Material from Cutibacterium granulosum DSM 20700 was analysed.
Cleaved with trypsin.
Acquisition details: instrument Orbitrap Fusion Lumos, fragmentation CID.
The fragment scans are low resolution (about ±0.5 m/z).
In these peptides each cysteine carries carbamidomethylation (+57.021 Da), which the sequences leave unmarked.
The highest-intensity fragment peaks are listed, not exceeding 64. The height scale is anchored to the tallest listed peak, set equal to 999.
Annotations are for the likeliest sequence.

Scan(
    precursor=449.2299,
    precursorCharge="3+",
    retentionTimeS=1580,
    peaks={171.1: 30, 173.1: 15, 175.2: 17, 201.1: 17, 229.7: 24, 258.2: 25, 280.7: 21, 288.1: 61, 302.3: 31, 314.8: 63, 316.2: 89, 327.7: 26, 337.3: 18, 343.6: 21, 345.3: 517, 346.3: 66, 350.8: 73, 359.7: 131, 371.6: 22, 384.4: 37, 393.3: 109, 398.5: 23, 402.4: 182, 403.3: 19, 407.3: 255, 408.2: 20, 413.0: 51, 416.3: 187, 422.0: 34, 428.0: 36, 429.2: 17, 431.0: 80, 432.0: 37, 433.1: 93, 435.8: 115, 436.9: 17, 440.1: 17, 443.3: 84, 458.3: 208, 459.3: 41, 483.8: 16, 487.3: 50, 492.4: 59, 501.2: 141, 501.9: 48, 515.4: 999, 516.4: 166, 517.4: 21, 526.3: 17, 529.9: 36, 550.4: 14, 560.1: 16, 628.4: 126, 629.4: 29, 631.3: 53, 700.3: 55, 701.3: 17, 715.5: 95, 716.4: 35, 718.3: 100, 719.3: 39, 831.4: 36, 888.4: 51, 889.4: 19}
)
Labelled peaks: 345.3 [y3 +GIR], 458.3 [y4 +L], 229.7 [y4++], 515.4 [y5 +G], 258.2 [y5++], 628.4 [y6 +I], 314.8 [y6++], 715.5 [y7 +S], 280.7 [b4++], 631.3 [b5 +A], 316.2 [b5++], 718.3 [b6 +S], 359.7 [b6++], 831.4 [b7 +I], 416.3 [b7++], 888.4 [b8 +G], 501.2 [b9++ +L], 529.9 [b10++ +G], 700.3 [b6-H2O], 407.3 [b7-H2O++], 435.8 [b8-H2O++], 443.3 [prec-H2O+++], 459.3 [y4 13C], 516.4 [y5 13C], 629.4 [y6 13C], 716.4 [y7 13C], 719.3 [b6 13C], 889.4 [b8 13C]
Leading candidate: M(ox)M(ox)HQASIGLGIR [0.99]
Formula: C55H96N18O17S2
Precursor error: +2.7 ppm
Intensity explained: 72%
Cleavages seen: 7 of 11
From protein: N5-carboxyaminoimidazole ribonucleotide synthase (purK, A0A9X5LRX1)
Residues: 19-30
Precursor neutral mass: 1344.668 Da
Residues whose order the peaks leave open: M1-Q4, I11-R12